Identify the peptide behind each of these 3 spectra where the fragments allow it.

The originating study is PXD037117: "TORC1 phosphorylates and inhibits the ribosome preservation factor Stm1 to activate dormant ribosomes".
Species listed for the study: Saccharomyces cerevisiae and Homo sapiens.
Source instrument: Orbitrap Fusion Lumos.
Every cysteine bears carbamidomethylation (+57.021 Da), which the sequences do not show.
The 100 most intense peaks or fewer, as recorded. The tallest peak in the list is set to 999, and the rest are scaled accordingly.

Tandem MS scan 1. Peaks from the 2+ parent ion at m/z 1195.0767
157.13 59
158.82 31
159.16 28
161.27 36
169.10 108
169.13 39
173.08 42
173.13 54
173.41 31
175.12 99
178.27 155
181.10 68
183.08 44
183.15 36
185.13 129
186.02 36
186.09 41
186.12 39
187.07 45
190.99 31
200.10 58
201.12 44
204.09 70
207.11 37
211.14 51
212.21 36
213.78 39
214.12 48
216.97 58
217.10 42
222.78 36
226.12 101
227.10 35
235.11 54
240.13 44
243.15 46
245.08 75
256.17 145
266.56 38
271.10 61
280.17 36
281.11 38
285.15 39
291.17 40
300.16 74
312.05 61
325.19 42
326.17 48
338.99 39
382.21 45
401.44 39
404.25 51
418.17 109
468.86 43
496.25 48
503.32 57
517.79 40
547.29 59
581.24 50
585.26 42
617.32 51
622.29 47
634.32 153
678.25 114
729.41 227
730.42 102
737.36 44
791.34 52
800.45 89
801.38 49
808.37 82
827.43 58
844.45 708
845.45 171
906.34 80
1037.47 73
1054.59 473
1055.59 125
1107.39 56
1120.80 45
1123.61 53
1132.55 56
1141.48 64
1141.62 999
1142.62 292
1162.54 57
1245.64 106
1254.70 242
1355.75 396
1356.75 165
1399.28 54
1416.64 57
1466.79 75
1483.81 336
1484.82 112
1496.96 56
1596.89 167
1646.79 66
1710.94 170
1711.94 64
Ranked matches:
1. S(ph)NSFYNLQTISPIPISGSEVR (confidence 60%)
2. SNS(ph)FYNLQTISPIPISGSEVR (confidence 40%)
Measured neutral mass: 2388.139 Da
Fragment annotation (top candidate):
  173.13 int. IS-CO
  175.12 y1
  183.15 int. PI-CO
  201.12 int. IS
  207.11 int. SF-CO
  211.14 int. PI
  217.10 int. SF-H2O
  235.11 int. SF
  271.10 b3-H3PO4
  418.17 b4-H3PO4
  547.29 y5
  581.24 b5-H3PO4
  634.32 y6
  808.37 b7-H3PO4
  827.43 y8-NH3
  844.45 y8
  845.45 y8 13C
  906.34 b7
  1037.47 b9-H3PO4
  1054.59 y10
  1055.59 y10 13C
  1123.61 y11-H2O
  1141.62 y11
  1142.62 y11 13C
  1254.70 y12
  1355.75 y13
  1356.75 y13 13C
  1466.79 y14-NH3
  1483.81 y14
  1484.82 y14 13C
  1596.89 y15
  1710.94 y16
  1711.94 y16 13C

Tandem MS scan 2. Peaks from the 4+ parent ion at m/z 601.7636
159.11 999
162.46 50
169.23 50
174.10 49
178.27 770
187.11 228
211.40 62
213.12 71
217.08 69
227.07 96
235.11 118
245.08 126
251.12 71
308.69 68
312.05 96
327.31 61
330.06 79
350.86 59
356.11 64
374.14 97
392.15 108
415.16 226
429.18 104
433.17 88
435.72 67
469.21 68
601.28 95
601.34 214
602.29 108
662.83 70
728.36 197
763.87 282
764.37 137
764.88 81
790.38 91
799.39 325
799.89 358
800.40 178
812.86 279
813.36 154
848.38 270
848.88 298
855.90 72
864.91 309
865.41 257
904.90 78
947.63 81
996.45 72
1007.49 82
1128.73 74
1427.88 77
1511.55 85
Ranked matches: none found
Measured neutral mass: 2403.025 Da

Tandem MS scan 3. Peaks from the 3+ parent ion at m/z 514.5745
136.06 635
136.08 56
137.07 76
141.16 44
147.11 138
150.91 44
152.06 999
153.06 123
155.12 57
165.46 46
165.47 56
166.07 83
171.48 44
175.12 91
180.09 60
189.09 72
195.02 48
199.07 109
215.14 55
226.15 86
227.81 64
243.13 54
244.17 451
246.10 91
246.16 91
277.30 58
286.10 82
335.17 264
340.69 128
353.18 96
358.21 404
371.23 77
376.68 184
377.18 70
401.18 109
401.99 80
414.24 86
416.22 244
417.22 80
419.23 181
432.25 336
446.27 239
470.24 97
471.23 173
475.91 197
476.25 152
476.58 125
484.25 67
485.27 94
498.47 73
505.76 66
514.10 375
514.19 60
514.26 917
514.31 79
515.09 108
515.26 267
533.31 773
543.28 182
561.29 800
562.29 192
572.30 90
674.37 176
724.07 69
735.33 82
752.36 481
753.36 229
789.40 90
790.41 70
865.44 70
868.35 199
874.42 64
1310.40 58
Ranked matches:
1. KIEGGST(ph)DIESTPK (confidence 50%)
2. KIEGGS(ph)TDIESTPK (confidence 45%)
Measured neutral mass: 1540.702 Da
Fragment annotation (top candidate):
  147.11 y1
  226.15 y2-H2O
  244.17 y2
  371.23 b3
  414.24 y4-H2O
  432.25 y4
  485.27 b5
  543.28 y5-H2O
  561.29 y5
  562.29 y5 13C
  572.30 b6
  674.37 y6
  789.40 y7
  790.41 y7 13C
  868.35 b8